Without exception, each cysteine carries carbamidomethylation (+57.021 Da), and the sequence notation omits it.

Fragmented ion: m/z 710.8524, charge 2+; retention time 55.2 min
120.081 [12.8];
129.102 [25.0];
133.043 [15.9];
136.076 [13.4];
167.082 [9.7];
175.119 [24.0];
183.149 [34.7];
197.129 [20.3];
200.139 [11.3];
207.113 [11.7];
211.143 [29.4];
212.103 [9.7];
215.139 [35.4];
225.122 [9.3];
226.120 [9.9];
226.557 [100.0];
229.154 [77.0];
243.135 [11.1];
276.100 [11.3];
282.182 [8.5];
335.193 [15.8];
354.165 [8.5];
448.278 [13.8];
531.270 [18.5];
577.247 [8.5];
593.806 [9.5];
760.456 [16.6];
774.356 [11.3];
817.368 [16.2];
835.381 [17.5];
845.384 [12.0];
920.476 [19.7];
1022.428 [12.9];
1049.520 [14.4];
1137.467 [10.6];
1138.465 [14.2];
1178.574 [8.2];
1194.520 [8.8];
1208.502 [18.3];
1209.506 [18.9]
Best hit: ELEECAQLLSTK 99%
Mods: only the fixed ones | Mass error: -0.9 ppm | From protein: Peptidase M55 (CBS1_07985, A0ABX5QTF9) | Location: 197-208 | Organism: Fervidobacterium changbaicum | Measured neutral mass: 1419.690 Da | Residues whose order the peaks leave open: E1-L2, A6-L8, S10-K12
Explained peaks:
mz,ion
129.102,y(1)-H2O
133.043,imm(C(cam))
215.139,a(2)
225.122,b(2)-H2O
243.135,b(2)
335.193,y(3)
354.165,b(3)-H2O
448.278,y(4)
760.456,y(7)
920.476,y(8)
1049.520,y(9)
1178.574,y(10)

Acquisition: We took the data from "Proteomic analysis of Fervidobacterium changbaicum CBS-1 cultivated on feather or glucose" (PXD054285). Species: Fervidobacterium changbaicum. Experimental condition: strain: CBS-1; genome: CP026721. Proteins were digested with trypsin. The measurements were made on Orbitrap Exploris 480.